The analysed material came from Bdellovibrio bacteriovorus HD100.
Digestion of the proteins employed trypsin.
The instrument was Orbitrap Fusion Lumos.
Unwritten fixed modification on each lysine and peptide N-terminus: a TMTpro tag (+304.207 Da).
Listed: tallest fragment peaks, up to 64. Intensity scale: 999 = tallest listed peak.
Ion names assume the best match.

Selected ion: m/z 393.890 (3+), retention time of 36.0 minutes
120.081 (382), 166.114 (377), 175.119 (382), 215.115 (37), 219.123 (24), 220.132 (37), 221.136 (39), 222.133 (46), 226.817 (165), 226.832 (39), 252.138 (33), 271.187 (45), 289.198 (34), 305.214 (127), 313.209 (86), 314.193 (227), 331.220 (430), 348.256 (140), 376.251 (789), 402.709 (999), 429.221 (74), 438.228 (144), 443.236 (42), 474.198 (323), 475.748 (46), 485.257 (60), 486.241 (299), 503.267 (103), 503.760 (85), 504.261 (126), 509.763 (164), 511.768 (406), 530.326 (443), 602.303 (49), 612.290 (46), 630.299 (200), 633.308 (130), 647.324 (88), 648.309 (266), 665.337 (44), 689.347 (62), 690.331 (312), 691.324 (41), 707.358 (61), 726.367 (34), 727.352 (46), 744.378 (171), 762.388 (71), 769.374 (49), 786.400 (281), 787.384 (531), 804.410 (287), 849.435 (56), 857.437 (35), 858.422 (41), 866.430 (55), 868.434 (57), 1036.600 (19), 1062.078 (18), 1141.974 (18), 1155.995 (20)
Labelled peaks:
- y1, 175.119
- y2, 331.220
- y2++, 166.114
- y4, 503.267
- y4++, 252.138
- y6, 707.358
- y7, 804.410
- y7++, 402.709
- b1, 376.251
- b3, 530.326
- b6, 849.435
- y2-H2O, 313.209
- y2-NH3, 314.193
- y3-NH3, 429.221
- y3-NH3++, 215.115
- y4-H2O, 485.257
- y4-NH3, 486.241
- y5-NH3, 633.308
- y6-H2O, 689.347
- y6-NH3, 690.331
- y7-H2O, 786.400
- y7-NH3, 787.384
- a1, 348.256
- int. PGFGD, 474.198
- int. PGFGDR, 630.299
- immonium F, 120.081
- cleaved tag, 305.214
Candidate: APGFGDRR
Confidence: near certain
PTMs: only the fixed ones
Chemical formula: C45[13C]7H83N15[15N]2O14
Calculated mass: 1178.6481 Da
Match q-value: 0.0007
Source protein: Chaperonin GroEL (groEL, Q6MRI1)
Protein positions: 277-284
Measured neutral mass: 1178.648 Da
Order taken from the database: G5-D6